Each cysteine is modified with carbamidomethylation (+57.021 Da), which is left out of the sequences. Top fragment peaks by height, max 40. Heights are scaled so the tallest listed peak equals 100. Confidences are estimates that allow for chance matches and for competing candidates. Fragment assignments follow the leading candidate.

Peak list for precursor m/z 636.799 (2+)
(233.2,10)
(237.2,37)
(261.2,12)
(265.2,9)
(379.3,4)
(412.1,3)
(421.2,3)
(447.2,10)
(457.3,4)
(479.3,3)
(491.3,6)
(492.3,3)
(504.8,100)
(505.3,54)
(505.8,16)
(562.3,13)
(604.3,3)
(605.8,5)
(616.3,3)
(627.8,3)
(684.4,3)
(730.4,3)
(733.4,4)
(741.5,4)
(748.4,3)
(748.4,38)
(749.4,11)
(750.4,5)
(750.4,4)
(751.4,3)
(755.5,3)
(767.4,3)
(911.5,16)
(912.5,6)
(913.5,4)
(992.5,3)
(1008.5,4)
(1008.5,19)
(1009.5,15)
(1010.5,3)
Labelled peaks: 491.3: y4, 562.3: y5, 748.4: y6, 911.5: y7, 1008.5: y8, 504.8: y8++, 265.2: b2, 730.4: y6-H2O, 447.2: y7-H2O++, 237.2: a2, 627.8: parent-H2O++, 749.4: y6 13C, 912.5: y7 13C, 1009.5: y8 13C
Peptide call: TYPYWANETK
Confidence in the match: 99%
Modifications: none | Chemical formula: C60H81N13O18 | Intensity explained: 63% | Measured neutral mass: 1271.583 Da | Peptide ends: one end was not made by the enzyme | Residues whose order the peaks leave open: T1-Y2, N7-K10

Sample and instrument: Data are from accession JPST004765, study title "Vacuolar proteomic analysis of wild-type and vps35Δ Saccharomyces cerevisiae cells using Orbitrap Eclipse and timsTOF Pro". The sample was taken from Saccharomyces cerevisiae. Experimental condition: strain: BY4741; material: isolated vacuoles; genotype: wild type; time: stationary phase. Enzymatic digestion was performed using trypsin. Fragments were measured at unit resolution, so match them within 0.5 m/z.